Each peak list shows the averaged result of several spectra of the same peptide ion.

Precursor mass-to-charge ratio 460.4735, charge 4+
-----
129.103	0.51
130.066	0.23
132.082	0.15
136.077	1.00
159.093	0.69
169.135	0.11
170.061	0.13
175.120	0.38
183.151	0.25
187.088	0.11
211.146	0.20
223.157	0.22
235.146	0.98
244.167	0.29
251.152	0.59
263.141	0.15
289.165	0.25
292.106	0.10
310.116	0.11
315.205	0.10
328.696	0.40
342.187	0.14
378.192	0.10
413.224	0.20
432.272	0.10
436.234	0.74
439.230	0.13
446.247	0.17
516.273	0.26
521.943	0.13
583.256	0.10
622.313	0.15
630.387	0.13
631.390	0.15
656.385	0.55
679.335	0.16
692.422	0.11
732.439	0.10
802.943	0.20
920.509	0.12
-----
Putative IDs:
1) GDHGEGKKGFFGWFNR - highly likely
Calculated monoisotopic mass: 1837.8649 Da
Share of listed intensity explained: 24%
Protein: Multidrug efflux pump subunit AcrB (acrB, P31224)
Residues: 503-518
Residues the ladder does not order: G1-H3, G4-F11
Labelled peaks: Imm-W at 159.093, y1 at 175.120, y2 at 289.165, b3-H2O at 292.106, b3 at 310.116, y3 at 436.234, y4 at 622.313, y5 at 679.335

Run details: The material is from Escherichia coli. Note that fragmentation was by HCD.